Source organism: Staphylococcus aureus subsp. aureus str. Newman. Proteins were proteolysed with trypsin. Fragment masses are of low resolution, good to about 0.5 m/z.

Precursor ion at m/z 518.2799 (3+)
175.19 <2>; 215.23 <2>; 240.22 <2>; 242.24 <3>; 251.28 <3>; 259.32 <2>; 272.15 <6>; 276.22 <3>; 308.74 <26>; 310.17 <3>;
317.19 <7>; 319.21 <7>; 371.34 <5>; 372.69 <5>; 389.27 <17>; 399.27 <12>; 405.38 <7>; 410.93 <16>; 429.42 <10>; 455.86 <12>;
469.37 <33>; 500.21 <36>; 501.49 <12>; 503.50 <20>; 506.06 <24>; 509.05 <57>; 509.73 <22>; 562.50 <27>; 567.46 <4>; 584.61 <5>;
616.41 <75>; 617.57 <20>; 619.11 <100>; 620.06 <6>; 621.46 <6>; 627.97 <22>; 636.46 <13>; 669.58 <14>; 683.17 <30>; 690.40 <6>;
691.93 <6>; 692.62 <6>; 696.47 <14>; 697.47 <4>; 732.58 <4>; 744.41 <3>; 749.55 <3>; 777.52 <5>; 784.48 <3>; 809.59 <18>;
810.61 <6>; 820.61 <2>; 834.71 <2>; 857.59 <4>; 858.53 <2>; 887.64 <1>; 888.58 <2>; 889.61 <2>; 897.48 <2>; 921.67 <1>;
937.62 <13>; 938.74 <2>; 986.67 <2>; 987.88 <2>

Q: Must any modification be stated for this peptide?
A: Yes, list carbamidomethylation on the N-terminus.

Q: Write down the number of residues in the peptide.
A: Its length is 13 residues.

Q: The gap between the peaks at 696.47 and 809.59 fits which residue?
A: Gap: 113.12 | Match: leucine or isoleucine (L/I) | Residue mass: 113.08

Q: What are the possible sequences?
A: [Carbamidomethyl]-MKLHELKPAEGSR (0.85); another sequence or form (0.15)

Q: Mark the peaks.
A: 175.19 is y1 +R, 319.21 is y3 +GS, 616.41 is y6 +PAE, 308.74 is y6 2+, 744.41 is y7 +K, 857.59 is y8 +L, 429.42 is y8 2+, 986.67 is y9 +E, 562.50 is y10 2+ +H, 619.11 is y11 2+ +L, 683.17 is y12 2+ +K, 455.86 is y12 3+, 317.19 is b2 +[Carbamidomethyl]-MK, 567.46 is b4 +LH, 696.47 is b5 +E, 809.59 is b6 +L, 405.38 is b6 2+, 937.62 is b7 +K, 469.37 is b7 2+, 509.05 is b8-H2O 2+, 617.57 is y6 13C, 697.47 is b5 13C, 810.61 is b6 13C, 858.53 is y8 13C, 938.74 is b7 13C

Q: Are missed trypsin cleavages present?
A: Number missed: 1, directly after K2.